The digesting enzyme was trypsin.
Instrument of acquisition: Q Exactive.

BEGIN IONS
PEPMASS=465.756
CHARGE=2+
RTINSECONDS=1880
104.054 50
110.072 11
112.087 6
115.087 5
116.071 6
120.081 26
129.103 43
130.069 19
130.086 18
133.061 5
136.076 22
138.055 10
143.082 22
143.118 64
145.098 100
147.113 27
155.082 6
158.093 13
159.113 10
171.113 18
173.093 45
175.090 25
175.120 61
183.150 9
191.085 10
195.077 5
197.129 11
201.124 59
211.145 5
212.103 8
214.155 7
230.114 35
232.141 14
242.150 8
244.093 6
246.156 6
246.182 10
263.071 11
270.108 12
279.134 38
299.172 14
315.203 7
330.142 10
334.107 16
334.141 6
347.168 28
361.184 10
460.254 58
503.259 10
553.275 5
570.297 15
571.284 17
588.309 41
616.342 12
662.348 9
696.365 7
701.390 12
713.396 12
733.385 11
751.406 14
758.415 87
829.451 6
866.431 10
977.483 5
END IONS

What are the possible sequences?
- TAGLQIGDR [near certain]

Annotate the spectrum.
112.087 is imm(R-NH3); 143.118 is int. GL-CO; 145.098 is a2; 155.082 is b2-H2O; 158.093 is y1-NH3; 171.113 is int. GL; 173.093 is b2; 175.120 is y1; 212.103 is b3-H2O; 214.155 is int. LQ-CO; 230.114 is b3; 242.150 is int. LQ; 299.172 is int. GLQ; 330.142 is y3-NH3; 347.168 is y3; 460.254 is y4; 570.297 is y5-H2O; 571.284 is y5-NH3; 588.309 is y5; 701.390 is y6; 758.415 is y7; 829.451 is y8

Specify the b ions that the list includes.
b2 and b3.